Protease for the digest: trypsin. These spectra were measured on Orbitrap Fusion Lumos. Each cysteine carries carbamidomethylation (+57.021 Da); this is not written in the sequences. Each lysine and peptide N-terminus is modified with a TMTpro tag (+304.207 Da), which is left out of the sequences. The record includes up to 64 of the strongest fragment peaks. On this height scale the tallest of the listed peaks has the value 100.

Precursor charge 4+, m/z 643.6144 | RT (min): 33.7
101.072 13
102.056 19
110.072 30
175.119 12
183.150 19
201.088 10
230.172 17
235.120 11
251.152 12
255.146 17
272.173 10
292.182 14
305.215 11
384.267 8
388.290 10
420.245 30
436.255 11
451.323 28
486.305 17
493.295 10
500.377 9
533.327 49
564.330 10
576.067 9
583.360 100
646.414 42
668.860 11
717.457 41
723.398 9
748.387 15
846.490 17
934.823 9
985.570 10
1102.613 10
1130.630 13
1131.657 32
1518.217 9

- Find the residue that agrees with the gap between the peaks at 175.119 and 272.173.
  A gap of 97.054 fits proline (P), residue mass 97.053.

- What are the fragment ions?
  175.119 y1 +R | 272.173 y2 +P | 486.305 y4 +LT | 583.360 y5 +P | 292.182 y5 2+ | 985.570 y9 | 493.295 y9 2+ | 420.245 b1 +D | 533.327 b2 +L | 646.414 b3 +L | 717.457 b4 +A | 846.490 b5 +E | 1102.613 b7 +QQ | 668.860 b9 2+ +PH | 255.146 y2-NH3 | 201.088 AE internal | 235.120 PH internal | 251.152 HL internal | 101.072 imm(Q) | 102.056 imm(E) | 110.072 imm(H) | 305.215 intact tag

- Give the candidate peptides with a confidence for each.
  DLLAEQQPHHLTTTVPLTPR 0.99